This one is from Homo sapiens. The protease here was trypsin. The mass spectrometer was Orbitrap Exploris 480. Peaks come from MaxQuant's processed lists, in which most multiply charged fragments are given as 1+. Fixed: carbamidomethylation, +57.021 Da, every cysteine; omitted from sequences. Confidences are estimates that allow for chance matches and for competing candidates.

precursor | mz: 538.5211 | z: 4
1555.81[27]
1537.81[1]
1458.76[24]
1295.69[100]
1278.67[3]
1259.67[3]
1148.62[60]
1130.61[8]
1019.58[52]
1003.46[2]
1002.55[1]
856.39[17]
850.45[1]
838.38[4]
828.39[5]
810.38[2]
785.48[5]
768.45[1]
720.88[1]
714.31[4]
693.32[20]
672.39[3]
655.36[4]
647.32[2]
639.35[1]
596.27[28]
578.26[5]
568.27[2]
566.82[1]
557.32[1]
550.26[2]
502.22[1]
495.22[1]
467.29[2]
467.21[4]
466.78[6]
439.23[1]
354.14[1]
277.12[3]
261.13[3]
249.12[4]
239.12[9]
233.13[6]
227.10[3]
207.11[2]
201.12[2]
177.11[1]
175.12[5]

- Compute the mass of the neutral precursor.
  In daltons, 2150.055, from (m/z − 1.00728) × 4.

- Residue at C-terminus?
  Arginine, i.e. R.

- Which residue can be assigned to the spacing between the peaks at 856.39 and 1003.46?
  The residue mass of phenylalanine (F) is 147.07, which matches the gap of 147.07.

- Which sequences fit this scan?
  THN[Deamidated]LEPYFESFINNLRR 0.98

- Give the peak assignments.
  y10 1295.69
y9 1148.62
y8 1019.58
b5 596.27
y12 1555.81
y11 1458.76
b6 693.32
b7 856.39
b2 239.12
y9-H2O 1130.61
internal PY-CO 233.13
y7++ 466.78
y6 785.48
y1 175.12
a7 828.39
b5-H2O 578.26
b7-H2O 838.38
y5-NH3 655.36
internal FE-CO 249.12
y5 672.39
internal FE 277.12
internal PY 261.13
y10-NH3 1278.67
internal EP 227.10
b8 1003.46
a5 568.27
y10-H2O++ 639.35
y6-NH3 768.45
b3 354.14
internal HN[Deamidated]LE 495.22
y8-NH3 1002.55
y12-H2O 1537.81
y11-H2O++ 720.88

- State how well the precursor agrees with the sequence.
  The m/z calculates to 538.5209, so the error is +0.4 ppm.

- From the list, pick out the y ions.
  y1, y5, y6, y7, y8, y9, y10, y11 and y12.

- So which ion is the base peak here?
  At m/z 1295.69: y10, corresponding to the last 10 residues (FESFINNLRR), charge 1+.

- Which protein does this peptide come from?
  Keratin, type II cytoskeletal 1 (KRT1, P04264), residues 224 to 240.